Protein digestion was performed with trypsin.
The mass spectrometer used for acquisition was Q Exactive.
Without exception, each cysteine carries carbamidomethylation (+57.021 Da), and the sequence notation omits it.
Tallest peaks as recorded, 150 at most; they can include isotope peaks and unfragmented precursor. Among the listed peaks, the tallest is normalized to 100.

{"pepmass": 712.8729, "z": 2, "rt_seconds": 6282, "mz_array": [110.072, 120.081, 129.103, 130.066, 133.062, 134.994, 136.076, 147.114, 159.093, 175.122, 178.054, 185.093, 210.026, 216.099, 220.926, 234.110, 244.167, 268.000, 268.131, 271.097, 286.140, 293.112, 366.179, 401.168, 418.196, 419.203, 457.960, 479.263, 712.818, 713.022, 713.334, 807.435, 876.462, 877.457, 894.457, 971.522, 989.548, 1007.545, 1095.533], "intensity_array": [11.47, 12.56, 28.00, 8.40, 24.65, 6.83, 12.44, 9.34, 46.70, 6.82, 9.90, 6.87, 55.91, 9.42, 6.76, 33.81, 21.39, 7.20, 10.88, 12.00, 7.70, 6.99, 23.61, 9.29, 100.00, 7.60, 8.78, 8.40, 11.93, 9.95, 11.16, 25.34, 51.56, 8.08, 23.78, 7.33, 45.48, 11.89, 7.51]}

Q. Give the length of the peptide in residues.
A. A total of 14 residues.

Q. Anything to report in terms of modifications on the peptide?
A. No, nothing to report.

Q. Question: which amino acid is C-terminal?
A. N, that is, asparagine.

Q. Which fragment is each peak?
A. 133.062 is y1 | 234.110 is y2 | 418.196 is y4 | 366.179 is b3 | 479.263 is b4 | 807.435 is b8 | 894.457 is b9 | 1007.545 is b10 | 216.099 is y2-H2O | 401.168 is y4-NH3 | 876.462 is b9-H2O | 989.548 is b10-H2O | 185.093 is int. PS | 268.131 is int. PST-H2O | 286.140 is int. PST | 110.072 is Imm-H | 419.203 is y4 M+1 | 877.457 is b9-H2O M+1

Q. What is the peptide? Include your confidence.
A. DLHIGGTLSIPSTN
Match probability: 0.99